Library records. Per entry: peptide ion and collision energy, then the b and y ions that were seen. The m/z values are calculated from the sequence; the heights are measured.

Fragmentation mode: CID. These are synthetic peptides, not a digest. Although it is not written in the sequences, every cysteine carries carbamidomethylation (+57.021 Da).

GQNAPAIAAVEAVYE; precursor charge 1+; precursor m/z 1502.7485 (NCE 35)
610.272 / 10 [y5], 652.341 / 110 [b7], 709.340 / 20 [y6], 723.378 / 140 [b8]
780.377 / 20 [y7], 794.416 / 80 [b9], 851.415 / 20 [y8], 893.484 / 250 [b10]
964.499 / 20 [y9], 1022.527 / 150 [b11], 1093.564 / 270 [b12], 1132.589 / 90 [y11]
1192.632 / 1000 [b13], 1203.626 / 20 [y12], 1355.695 / 520 [b14]

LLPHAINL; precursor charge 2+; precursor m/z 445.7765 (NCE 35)
132.102 / 20 [y1], 227.175 / 330 [b2], 231.147 / 30 [b4(2+)], 246.145 / 120 [y2]
323.208 / 10 [b6(2+)], 324.228 / 20 [b3], 332.692 / 70 [y6(2+)], 380.229 / 260 [b7(2+)]
389.235 / 30 [y7(2+)], 430.266 / 10 [y4], 461.287 / 20 [b4], 532.324 / 20 [b5]
645.408 / 240 [b6], 664.378 / 1000 [y6], 759.451 / 150 [b7], 777.462 / 20 [y7]

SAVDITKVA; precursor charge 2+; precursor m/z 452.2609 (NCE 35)
159.076 / 130 [b2], 189.123 / 260 [y2], 258.145 / 190 [b3], 317.218 / 150 [y3]
323.692 / 10 [y6(2+)], 358.203 / 440 [b7(2+)], 373.172 / 500 [b4], 407.737 / 1000 [b8(2+)]
408.745 / 40 [y8(2+)], 418.266 / 340 [y4], 486.256 / 250 [b5], 531.350 / 170 [y5]
587.304 / 210 [b6], 646.377 / 610 [y6], 715.398 / 770 [b7], 745.445 / 330 [y7]
814.467 / 700 [b8]

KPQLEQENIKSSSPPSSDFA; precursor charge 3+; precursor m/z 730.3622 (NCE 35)
226.155 / 16 [b2], 237.123 / 49 [y2], 354.214 / 49 [b3], 439.182 / 33 [y4]
467.298 / 33 [b4], 484.246 / 66 [b8(2+)], 540.788 / 98 [b9(2+)], 555.259 / 33 [y11(2+)]
596.340 / 49 [b5], 604.835 / 131 [b10(2+)], 611.801 / 33 [y12(2+)], 623.267 / 66 [y6]
648.351 / 66 [b11(2+)], 691.867 / 197 [b12(2+)], 720.320 / 558 [y7], 724.399 / 33 [b6]
735.383 / 148 [b13(2+)], 783.910 / 33 [b14(2+)], 807.352 / 49 [y8], 832.436 / 33 [b15(2+)]
853.441 / 49 [b7], 875.952 / 131 [b16(2+)], 918.437 / 33 [y17(2+)], 919.468 / 180 [b17(2+)]
967.484 / 66 [b8], 976.982 / 1000 [b18(2+)], 981.416 / 98 [y10], 982.466 / 82 [y18(2+)]
1030.992 / 16 [y19(2+)], 1050.516 / 49 [b19(2+)], 1080.568 / 131 [b9], 1109.511 / 49 [y11]

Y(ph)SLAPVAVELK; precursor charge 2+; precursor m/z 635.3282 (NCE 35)
260.197 / 10 [y2], 331.069 / 30 [b2], 389.239 / 60 [y3], 444.153 / 200 [b3]
488.308 / 40 [y4], 515.190 / 420 [b4], 559.345 / 40 [y5], 612.243 / 20 [b5]
658.413 / 10 [y6], 711.311 / 30 [b6], 755.466 / 1000 [y7], 782.348 / 30 [b7]
826.503 / 230 [y8], 881.417 / 90 [b8], 939.587 / 60 [y9], 1010.459 / 20 [b9]
1123.543 / 20 [b10]